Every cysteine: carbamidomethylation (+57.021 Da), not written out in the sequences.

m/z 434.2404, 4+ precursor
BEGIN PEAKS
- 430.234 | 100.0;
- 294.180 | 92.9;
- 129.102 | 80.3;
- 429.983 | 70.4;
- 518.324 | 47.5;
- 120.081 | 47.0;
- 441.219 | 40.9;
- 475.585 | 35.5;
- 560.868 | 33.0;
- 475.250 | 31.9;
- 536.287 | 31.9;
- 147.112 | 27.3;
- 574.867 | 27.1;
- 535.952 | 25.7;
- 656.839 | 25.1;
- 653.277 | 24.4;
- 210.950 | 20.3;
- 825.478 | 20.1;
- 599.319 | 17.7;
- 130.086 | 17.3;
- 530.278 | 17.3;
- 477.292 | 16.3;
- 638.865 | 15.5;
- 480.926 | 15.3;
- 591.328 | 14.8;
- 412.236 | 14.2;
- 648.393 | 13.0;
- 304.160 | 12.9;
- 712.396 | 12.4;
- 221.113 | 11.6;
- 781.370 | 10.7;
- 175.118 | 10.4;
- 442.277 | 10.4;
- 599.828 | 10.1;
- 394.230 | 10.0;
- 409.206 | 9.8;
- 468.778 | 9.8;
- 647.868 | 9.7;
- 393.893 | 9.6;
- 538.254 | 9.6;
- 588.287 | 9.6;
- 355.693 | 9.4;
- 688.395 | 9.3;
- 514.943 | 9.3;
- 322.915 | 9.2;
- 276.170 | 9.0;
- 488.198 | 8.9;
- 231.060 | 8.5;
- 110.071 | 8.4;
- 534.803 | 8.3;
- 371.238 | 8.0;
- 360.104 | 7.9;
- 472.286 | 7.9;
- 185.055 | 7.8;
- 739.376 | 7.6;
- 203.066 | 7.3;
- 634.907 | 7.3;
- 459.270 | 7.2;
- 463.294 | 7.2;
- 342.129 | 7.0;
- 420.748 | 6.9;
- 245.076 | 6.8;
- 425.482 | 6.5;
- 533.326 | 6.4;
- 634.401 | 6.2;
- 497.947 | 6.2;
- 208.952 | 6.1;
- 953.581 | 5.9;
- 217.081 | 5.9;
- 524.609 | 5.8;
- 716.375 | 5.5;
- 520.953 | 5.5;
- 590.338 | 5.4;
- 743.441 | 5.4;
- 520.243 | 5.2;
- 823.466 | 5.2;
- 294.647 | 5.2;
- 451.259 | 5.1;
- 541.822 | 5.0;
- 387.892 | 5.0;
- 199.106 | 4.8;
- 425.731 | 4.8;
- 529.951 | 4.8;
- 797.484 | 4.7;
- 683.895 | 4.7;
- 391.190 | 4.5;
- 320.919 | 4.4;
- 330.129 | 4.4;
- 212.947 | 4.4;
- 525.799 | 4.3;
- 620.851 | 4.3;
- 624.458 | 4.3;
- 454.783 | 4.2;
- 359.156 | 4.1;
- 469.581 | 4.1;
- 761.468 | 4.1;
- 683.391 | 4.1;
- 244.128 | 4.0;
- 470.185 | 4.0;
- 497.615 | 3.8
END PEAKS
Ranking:
* KDDVLRIIKDEDFK [0.99]
Precursor error: -2.0 ppm; Share of listed intensity explained: 52%; Taxon: Homo sapiens; Order not fixed by the main ion series: L5-I7
Fragment assignments:
- imm(F), 120.081
- y(1)-H2O, 129.102
- y(1)-NH3, 130.086
- y(1), 147.112
- b(2), 244.128
- y(2)-H2O, 276.170
- y(2), 294.180
- internal DDV, 330.129
- b(3)-NH3, 342.129
- b(6)-NH3^2, 355.693
- b(3), 359.156
- internal DED, 360.104
- y(6)^2, 391.190
- y(3), 409.206
- b(7)-NH3^2, 412.236
- b(7)^2, 420.748
- prec-NH3^4, 429.983
- prec-NH3^4+i, 430.234
- y(11)^3, 459.270
- b(8)-NH3^2, 468.778
- b(8)^2, 477.292
- b(12)^3, 480.926
- internal KDED, 488.198
- y(12)^3, 497.615
- y(12)^3+i, 497.947
- y(4)-H2O, 520.243
- b(13)^3, 529.951
- y(13)^3, 535.952
- y(13)^3+i, 536.287
- y(4), 538.254
- b(10)-NH3^2, 590.338
- y(10)^2, 638.865
- y(5), 653.277
- y(11)^2, 688.395
- y(6), 781.370
- b(7)-NH3, 823.466
- b(8), 953.581

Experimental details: This sample is of Homo sapiens origin. Digestion was done with trypsin. The data were collected using HCD fragmentation.